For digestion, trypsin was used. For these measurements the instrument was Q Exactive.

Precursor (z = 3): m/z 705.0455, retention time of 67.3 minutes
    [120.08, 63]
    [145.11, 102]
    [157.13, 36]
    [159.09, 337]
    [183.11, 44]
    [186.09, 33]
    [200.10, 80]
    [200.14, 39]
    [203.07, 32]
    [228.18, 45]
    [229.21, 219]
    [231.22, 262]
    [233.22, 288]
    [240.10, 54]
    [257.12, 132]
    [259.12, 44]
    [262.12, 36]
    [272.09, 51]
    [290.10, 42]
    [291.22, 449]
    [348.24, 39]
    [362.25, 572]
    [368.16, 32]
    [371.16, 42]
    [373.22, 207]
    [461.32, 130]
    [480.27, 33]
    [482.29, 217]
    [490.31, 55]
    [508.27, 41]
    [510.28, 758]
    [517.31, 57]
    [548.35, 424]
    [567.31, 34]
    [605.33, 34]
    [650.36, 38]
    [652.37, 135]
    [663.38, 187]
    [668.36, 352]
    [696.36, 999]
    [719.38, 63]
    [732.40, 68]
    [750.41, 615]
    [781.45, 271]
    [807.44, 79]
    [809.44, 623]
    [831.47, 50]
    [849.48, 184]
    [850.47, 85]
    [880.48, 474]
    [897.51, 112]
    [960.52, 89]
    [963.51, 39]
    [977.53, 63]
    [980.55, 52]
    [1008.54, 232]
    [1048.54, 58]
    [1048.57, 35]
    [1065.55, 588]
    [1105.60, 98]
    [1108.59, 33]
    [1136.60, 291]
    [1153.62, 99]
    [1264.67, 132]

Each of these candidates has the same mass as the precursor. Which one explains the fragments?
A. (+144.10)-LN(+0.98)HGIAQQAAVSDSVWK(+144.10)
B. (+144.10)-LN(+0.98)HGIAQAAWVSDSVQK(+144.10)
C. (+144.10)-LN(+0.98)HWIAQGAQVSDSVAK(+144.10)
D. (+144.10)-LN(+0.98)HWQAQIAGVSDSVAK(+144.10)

C, that is, (+144.10)-LN(+0.98)HWIAQGAQVSDSVAK(+144.10). For the b and y ions, the match counts are 5 for A, 5 for B, 19 for C and 13 for D.

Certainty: confident
Assigned peaks: 291.22 y1; 362.25 y2; 461.32 y3; 548.35 y4; 663.38 y5; 750.41 y6; 849.48 y7; 977.53 y8; 1048.57 y9; 1105.60 y10; 373.22 b2; 510.28 b3; 696.36 b4; 809.44 b5; 880.48 b6; 1008.54 b7; 1065.55 b8; 1136.60 b9; 1264.67 b10; 732.40 y6-H2O; 831.47 y7-H2O; 960.52 y8-NH3; 480.27 y8-H2O²⁺; 1048.54 b8-NH3; 482.29 a3; 668.36 a4; 781.45 a5; 980.55 a7; 186.09 int QG; 200.10 int AQ; 203.07 int SD; 257.12 int AQG; 272.09 int SDS-H2O; 290.10 int SDS; 159.09 imm(W); 145.11 cleaved tag